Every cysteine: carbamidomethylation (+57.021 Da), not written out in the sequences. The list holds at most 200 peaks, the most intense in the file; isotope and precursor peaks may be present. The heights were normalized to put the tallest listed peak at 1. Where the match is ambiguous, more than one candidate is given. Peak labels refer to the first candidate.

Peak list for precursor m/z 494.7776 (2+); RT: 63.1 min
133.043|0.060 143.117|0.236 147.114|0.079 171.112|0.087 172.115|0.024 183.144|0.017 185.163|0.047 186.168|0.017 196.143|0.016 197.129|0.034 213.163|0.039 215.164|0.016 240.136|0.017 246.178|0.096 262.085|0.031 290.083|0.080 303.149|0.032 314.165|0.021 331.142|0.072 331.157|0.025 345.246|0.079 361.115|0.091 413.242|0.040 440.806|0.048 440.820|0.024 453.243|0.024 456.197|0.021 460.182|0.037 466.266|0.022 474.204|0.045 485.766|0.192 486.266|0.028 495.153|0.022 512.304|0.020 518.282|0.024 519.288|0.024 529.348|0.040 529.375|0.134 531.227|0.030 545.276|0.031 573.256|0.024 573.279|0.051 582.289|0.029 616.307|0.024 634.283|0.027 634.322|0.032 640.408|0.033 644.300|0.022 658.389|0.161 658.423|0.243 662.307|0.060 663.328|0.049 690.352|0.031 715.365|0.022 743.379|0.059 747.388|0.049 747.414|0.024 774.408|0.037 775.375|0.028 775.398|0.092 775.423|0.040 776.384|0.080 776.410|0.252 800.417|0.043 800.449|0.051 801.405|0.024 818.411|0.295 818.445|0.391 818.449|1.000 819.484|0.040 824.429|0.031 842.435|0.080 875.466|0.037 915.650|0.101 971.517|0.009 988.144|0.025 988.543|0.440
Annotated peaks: 133.043: imm C(cam), 143.117: a2+, 147.114: y1+, 171.112: b2+, 172.115: b2+ isotope, 246.178: y2+, 303.149: a3+, 331.142: b3+, 345.246: y3+, 361.115: CEA internal, 460.182: b4+, 466.266: y8++, 485.766: precursor-H2O++, 486.266: precursor-H2O++ isotope, 529.375: y5+, 531.227: b5+, 616.307: a6+, 640.408: y6-H2O+, 644.300: b6+, 658.423: y6+, 743.379: b7+, 800.449: y7-H2O+, 801.405: y7-NH3+, 818.445: y7+, 824.429: b8-H2O+, 842.435: b8+, 988.543: precursor+
Call: GLCEALVVK
Assignment confidence: confident
Elemental formula: C43H77N11O13S
Monoisotopic mass: 987.5423 Da
Mass error: -1.7 ppm
Explained intensity: 45%
Backbone bonds with an ion: 8 of 8
Taxon: Fasciola hepatica
Observed mass: 987.541 Da
Order taken from the database: none

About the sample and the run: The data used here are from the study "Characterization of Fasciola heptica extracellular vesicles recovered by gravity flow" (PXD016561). Sample origin: Fasciola hepatica. Recorded for this sample: material: extracellular vesicles from excretory-secretory products; time: adult stage, 5 h culture; extract: gravity flow dialysis isolation. Cleavage enzyme: trypsin.